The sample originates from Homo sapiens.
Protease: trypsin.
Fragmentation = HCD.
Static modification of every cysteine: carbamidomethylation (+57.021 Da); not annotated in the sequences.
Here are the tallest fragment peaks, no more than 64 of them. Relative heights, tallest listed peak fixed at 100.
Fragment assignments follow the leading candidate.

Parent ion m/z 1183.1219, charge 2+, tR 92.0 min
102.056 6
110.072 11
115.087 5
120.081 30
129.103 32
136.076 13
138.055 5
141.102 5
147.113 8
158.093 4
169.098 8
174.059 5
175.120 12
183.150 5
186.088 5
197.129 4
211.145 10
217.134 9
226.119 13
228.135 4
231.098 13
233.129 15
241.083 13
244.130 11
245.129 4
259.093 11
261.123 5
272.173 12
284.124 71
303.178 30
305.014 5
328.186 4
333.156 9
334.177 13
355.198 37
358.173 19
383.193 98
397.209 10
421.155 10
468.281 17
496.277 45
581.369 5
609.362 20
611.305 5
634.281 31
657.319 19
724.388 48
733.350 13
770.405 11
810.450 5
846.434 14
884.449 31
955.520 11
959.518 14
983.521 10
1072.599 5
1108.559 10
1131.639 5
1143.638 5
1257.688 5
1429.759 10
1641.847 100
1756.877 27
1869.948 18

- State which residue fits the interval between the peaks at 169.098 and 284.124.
  Here the gap is 115.026, a match for aspartate (D) with its residue mass of 115.027.

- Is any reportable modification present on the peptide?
  Negative.

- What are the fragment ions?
  y1 +R	175.120
y2 +Q	303.178
y5 +SED	634.281
y6 +V	733.350
y7 +L	846.434
y8 +L	959.518
y9 +I	1072.599
y10 +A	1143.638
y11 +N	1257.688
y13 +TA	1429.759
y15 +PD	1641.847
y16 +D	1756.877
y17 +L	1869.948
b2 +PA	169.098
b3 +D	284.124
b4 +V	383.193
b5 +I	496.277
b6 +L	609.362
b7 +D	724.388
b11	1108.559
y1-NH3	158.093
y18-NH3^2+	983.521
a2	141.102
a4	355.198
a5	468.281
a6	581.369
internal AN	186.088
internal DVI	328.186
internal TANA	358.173
imm(E)	102.056

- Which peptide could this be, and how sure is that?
  PADVILDPDTANAILLVSEDQR
How sure: 99%

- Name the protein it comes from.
  Butyrophilin subfamily 3 member A3 (BTN3A3, O00478), residues 339 to 360.

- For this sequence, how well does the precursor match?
  The theoretical m/z is 1183.1159, which gives an error of +5.1 ppm.

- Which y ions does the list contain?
  y1, y2, y5, y6, y7, y8, y9, y10, y11, y13, y15, y16 and y17.

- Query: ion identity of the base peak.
  Peak at m/z 1641.847, assigned y15: the last 15 residues (PDTANAILLVSEDQR), charge 1+.